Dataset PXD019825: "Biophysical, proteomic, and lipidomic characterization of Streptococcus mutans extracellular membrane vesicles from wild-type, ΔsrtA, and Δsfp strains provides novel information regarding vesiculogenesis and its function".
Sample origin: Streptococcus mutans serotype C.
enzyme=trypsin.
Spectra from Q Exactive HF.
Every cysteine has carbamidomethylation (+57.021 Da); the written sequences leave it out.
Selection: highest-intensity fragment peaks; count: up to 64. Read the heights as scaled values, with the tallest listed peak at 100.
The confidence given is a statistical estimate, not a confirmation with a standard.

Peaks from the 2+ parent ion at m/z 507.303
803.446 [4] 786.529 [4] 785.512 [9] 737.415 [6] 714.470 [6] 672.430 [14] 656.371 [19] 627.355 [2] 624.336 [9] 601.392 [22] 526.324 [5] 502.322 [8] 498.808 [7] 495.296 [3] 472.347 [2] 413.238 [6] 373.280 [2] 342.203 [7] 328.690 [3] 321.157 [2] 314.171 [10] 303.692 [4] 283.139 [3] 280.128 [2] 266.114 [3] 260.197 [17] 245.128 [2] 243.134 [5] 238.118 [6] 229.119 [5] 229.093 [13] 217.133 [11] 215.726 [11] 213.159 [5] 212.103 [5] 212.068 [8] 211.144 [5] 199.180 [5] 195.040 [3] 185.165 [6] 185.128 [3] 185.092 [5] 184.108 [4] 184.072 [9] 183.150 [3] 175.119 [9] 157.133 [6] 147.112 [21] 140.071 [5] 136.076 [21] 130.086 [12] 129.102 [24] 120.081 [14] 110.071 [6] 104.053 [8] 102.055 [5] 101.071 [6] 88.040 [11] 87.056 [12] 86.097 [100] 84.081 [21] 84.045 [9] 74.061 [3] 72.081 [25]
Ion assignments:
72.081,imm(V)
84.045,imm(E-H2O)
84.081,imm(K-NH3)
86.097,imm(L/I)
87.056,a1
102.055,imm(E)
129.102,y1-H2O
130.086,y1-NH3
147.112,y1
157.133,internal-LA-CO
185.128,internal-LA
185.165,internal-LV-CO
212.068,b2-NH3
213.159,internal-LV
229.093,b2
243.134,internal-EL
260.197,y2
314.171,internal-LAE
342.203,internal-ELV
413.238,internal-AELV
472.347,y4
601.392,y5
672.430,y6
785.512,y7
What it could be:
1. NNLAELVLK: 99%
Matched intensity: 59%
Bond coverage: 6 of 8
Precursor neutral mass: 1012.591 Da